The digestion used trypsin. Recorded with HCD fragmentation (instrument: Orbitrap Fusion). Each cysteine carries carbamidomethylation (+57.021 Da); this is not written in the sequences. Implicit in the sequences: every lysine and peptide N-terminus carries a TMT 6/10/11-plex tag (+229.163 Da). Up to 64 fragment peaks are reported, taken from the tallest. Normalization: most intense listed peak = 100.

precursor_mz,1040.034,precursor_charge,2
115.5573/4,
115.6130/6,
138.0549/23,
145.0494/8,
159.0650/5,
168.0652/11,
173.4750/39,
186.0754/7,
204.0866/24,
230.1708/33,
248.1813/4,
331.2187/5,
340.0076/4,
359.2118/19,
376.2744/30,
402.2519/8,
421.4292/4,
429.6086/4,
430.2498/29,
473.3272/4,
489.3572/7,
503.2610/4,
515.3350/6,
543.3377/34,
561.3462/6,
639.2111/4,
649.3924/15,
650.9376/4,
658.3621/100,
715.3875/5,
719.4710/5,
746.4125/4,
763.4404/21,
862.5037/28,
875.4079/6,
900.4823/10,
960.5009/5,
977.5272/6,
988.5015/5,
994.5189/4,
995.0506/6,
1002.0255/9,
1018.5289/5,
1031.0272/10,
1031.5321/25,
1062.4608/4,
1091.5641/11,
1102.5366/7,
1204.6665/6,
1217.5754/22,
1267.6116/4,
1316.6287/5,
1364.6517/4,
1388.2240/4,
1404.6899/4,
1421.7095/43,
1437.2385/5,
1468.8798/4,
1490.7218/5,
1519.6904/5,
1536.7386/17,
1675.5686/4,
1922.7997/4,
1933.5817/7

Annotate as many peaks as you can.
230.1708 tag ion | 331.2187 a1 | 359.2118 b1 | 376.2744 y1 | 402.2519 a2 | 430.2498 b2 | 489.3572 y2 | 515.3350 a3 | 543.3377 b3 | 649.3924 y3 | 658.3621 b4 | 715.3875 b5 | 746.4125 y4-NH3 | 763.4404 y4 | 862.5037 y5 | 875.4079 b6 | 960.5009 y6-NH3 | 977.5272 y6 | 988.5015 b7 | 1031.0272 parent-H2O^2 | 1031.5321 parent-NH3^2 | 1091.5641 y7 | 1102.5366 b8 | 1204.6665 y8 | 1217.5754 b9 | 1316.6287 b10 | 1404.6899 y10-NH3 | 1421.7095 y10 | 1519.6904 y11-NH3 | 1536.7386 y11

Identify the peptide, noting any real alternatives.
#1 EALN[+0.9840]GCLNDVNCIK 99%

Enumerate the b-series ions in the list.
b1, b2, b3, b4, b5, b6, b7, b8, b9 and b10.

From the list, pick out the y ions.
y1, y2, y3, y4, y5, y6, y7, y8, y10 and y11.

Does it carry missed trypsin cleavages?
No.